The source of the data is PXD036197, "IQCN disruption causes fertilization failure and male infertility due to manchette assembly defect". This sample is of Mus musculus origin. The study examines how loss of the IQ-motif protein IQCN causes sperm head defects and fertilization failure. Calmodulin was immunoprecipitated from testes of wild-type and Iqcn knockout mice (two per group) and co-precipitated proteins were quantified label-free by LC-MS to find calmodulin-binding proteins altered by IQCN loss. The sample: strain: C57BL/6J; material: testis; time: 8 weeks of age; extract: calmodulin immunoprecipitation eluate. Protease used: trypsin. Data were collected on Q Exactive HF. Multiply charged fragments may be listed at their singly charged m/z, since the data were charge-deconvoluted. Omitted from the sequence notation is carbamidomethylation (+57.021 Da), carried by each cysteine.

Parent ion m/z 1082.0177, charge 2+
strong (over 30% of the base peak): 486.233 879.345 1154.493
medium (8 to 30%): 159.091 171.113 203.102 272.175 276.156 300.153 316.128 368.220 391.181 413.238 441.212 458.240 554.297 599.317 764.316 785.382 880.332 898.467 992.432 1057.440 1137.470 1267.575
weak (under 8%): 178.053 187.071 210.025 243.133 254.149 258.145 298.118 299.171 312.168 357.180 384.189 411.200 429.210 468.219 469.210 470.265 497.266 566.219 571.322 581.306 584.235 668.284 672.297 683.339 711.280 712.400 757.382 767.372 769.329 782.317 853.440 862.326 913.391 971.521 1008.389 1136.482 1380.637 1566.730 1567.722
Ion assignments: 159.09 = Imm-W; 171.11 = b2; 203.10 = y2; 300.15 = b3; 411.20 = internal-LEW-H2O; 413.24 = internal-IGEI; 429.21 = internal-LEW; 458.24 = a4; 468.22 = b4-H2O; 486.23 = b4; 571.32 = a5; 581.31 = b5-H2O; 599.32 = b5; 757.38 = a7; 767.37 = b7-H2O; 785.38 = b7; 898.47 = b8; 1380.64 = b13-H2O
Best match: GLEWIGEINPDSSTINYAPS - good
PTMs: none
Formula: C96H143N23O34
Theoretical neutral mass: 2162.0168 Da
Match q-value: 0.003
Precursor neutral mass: 2162.021 Da